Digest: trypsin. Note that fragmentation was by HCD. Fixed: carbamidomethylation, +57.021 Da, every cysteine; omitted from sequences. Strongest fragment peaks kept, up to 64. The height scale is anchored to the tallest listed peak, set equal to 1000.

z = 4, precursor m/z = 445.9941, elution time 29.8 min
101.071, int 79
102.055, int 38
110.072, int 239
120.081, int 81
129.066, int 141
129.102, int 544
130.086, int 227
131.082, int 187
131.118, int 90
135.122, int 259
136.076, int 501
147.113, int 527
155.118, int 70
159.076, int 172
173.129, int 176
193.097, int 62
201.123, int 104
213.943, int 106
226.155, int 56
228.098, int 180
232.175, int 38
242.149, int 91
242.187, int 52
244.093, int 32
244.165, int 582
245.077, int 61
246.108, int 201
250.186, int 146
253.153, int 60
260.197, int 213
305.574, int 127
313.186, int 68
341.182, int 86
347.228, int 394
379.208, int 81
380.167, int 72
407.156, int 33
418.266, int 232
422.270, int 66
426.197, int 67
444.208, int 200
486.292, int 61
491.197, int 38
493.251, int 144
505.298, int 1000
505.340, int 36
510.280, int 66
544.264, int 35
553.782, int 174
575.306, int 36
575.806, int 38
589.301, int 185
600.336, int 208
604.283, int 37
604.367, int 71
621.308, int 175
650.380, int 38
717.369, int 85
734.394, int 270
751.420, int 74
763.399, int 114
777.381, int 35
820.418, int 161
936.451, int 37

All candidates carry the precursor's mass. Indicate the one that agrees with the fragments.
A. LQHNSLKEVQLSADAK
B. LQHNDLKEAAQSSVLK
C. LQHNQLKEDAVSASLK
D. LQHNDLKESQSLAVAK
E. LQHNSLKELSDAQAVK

The answer is LQHNQLKEDAVSASLK, option C.

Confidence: confident
Marked peaks: y1 (147.113) | y2 (260.197) | y3 (347.228) | y4 (418.266) | y5 (505.298) | y5++ (253.153) | y6 (604.367) | b2 (242.149) | b3 (379.208) | b4 (493.251) | b5 (621.308) | b6 (734.394) | b9++ (553.782) | b10++ (589.301) | y1-H2O (129.102) | y1-NH3 (130.086) | y2-H2O (242.187) | y4-NH3++ (201.123) | b5-NH3 (604.283) | b6-NH3 (717.369) | int. SA-CO (131.082) | int. SA (159.076) | int. SAS-H2O (228.098) | int. ED (245.077) | int. SAS (246.108) | int. QHN (380.167) | int. KEDA (444.208) | Imm-Q (101.071) | Imm-E (102.055) | Imm-H (110.072)